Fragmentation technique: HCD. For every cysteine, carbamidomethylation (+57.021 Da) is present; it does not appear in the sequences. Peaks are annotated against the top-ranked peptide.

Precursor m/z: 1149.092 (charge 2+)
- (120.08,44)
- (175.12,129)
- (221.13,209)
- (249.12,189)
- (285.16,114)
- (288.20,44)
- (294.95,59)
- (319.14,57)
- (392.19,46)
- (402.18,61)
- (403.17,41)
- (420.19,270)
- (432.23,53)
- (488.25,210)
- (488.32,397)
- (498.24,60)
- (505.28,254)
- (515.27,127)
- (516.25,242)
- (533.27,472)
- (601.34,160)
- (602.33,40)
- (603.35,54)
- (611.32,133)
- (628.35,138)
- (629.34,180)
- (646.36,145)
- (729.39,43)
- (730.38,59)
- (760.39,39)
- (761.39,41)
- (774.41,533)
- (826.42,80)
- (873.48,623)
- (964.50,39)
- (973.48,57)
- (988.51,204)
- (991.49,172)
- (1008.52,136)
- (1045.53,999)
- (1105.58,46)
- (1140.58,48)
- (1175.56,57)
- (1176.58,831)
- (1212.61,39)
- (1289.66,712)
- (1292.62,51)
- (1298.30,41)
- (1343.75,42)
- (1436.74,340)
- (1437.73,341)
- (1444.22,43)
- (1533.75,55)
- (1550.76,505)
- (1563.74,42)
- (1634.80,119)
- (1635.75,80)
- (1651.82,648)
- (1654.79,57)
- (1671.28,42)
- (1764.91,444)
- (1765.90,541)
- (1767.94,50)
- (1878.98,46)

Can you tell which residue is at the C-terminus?
The residue is arginine (R).

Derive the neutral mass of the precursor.
2296.169 Da, the result of (m/z minus 1.00728) times 2.

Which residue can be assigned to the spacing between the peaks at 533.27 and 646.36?
Gap of 113.09 observed, consistent with residue mass 113.08 for leucine or isoleucine (L/I).

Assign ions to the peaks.
175.12,y_1
288.20,y_2
488.32,y_4
603.35,y_5
774.41,y_7
873.48,y_8
988.51,y_9
1045.53,y_10
1176.58,y_11
1289.66,y_12
1550.76,y_14
1651.82,y_15
1764.91,y_16
249.12,b_2
420.19,b_4
533.27,b_5
646.36,b_6
1008.52,b_9
1533.75,y_14-NH3
1634.80,y_15-NH3
402.18,b_4-H2O
403.17,b_4-NH3
515.27,b_5-H2O
516.25,b_5-NH3
628.35,b_6-H2O
629.34,b_6-NH3
729.39,b_7-H2O
730.38,b_7-NH3
991.49,b_9-NH3
1563.74,b_15-NH3
221.13,a_2
392.19,a_4
505.28,a_5
1140.58,p-NH3^2
285.16,int GNI
319.14,int FGN
432.23,int FGNI
120.08,Imm-F
1765.90,y_16 M+1

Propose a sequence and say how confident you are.
  TFGNILTNFLMGDVGNDSLLR | firm

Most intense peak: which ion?
m/z 1045.53 is assigned as y_10, that is, the last 10 residues (GDVGNDSLLR), charge 1+.

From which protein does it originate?
Rho GTPase-activating protein 29 (ARHGAP29, Q52LW3), residues 142 to 162.

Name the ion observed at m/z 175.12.
m/z 175.12 is due to y_1, that is, the last residue (R), charge 1+.